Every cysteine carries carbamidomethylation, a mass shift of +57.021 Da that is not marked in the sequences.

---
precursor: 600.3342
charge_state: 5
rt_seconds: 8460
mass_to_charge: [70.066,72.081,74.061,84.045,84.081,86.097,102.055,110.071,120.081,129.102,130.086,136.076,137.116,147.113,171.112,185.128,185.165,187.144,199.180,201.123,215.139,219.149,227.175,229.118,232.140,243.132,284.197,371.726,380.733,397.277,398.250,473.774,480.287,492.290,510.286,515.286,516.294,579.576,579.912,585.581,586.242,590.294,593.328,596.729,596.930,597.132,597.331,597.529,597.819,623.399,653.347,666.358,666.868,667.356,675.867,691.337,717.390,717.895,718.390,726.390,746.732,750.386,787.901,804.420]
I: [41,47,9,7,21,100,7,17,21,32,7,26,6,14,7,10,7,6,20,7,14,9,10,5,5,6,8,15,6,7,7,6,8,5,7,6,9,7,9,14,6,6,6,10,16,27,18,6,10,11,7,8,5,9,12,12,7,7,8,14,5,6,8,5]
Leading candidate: RVAAPKHWMLDKLTGVFAPRPSTGPHK [90%]
PTMs: none | Molecular formula: C137H217N41O33S | Precursor mass error: +2.1 ppm | Bonds covered: 10 of 26 | Precursor neutral mass: 2996.635 Da
Labelled peaks:
| m/z | ion |
|---|---|
| 70.066 | Imm-P |
| 72.081 | Imm-V |
| 74.061 | y1(2+) |
| 84.081 | Imm-K-NH3 |
| 86.097 | Imm-L/I |
| 110.071 | Imm-H |
| 120.081 | b2-NH3(2+) |
| 129.102 | y1-H2O |
| 130.086 | y1-NH3 |
| 147.113 | y1 |
| 171.112 | internal VA |
| 187.144 | internal LT-CO |
| 201.123 | internal LD-CO |
| 215.139 | internal LT |
| 229.118 | internal LD |
| 371.726 | b7-H2O(2+) |
| 380.733 | b7(2+) |
| 398.250 | b4 |
| 473.774 | b8(2+) |
| 515.286 | y10-H2O(2+) |
| 516.294 | b13(3+) |
| 596.729 | prec-H2O(5+) |
| 596.930 | prec-NH3(5+) |
| 597.132 | prec-NH3(5+) M+1 |
| 597.331 | prec-NH3(5+) M+2 |
| 597.529 | prec-NH3(5+) M+3 |
| 597.819 | y11(2+) |
| 623.399 | b6 |
| 653.347 | b11(2+) |
| 666.868 | y13-H2O(2+) |
| 667.356 | y13-NH3(2+) |
| 675.867 | y13(2+) |
| 717.390 | b12(2+) |
| 717.895 | b12(2+) M+1 |
| 718.390 | b12(2+) M+2 |
| 726.390 | y14(2+) |
| 746.732 | y20(3+) |

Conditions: The sample was sourced from Homo sapiens. Digestion of the proteins employed trypsin. The peptide ions were fragmented by HCD.